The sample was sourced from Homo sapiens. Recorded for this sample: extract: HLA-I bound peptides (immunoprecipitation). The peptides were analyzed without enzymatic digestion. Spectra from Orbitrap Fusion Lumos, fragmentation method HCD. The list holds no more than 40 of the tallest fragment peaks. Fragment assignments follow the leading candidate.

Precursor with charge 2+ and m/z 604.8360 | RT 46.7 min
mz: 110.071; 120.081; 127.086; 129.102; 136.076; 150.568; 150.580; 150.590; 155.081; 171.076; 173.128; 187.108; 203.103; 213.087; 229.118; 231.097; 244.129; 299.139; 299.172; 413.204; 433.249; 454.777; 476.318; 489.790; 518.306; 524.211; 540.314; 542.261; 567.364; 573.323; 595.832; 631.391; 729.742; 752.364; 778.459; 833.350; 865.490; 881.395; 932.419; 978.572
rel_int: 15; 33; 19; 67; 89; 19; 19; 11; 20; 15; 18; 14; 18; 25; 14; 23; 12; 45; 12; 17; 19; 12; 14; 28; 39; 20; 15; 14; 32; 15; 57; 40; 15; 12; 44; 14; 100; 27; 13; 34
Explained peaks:
mz,ion
518.306,y4
631.391,y5
778.459,y6
865.490,y7
433.249,y7^2+
978.572,y8
489.790,y8^2+
540.314,y9^2+
231.097,b2
213.087,b2-H2O
413.204,b4-H2O
203.103,a2
595.832,p-H2O^2+
120.081,immonium F
Hits:
#1 ETLSFIQKSR (0.99)
Mass error: +1.1 ppm
Cleavages seen: 6 of 9
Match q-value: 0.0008
Order not fixed by the main ion series: Q7-R10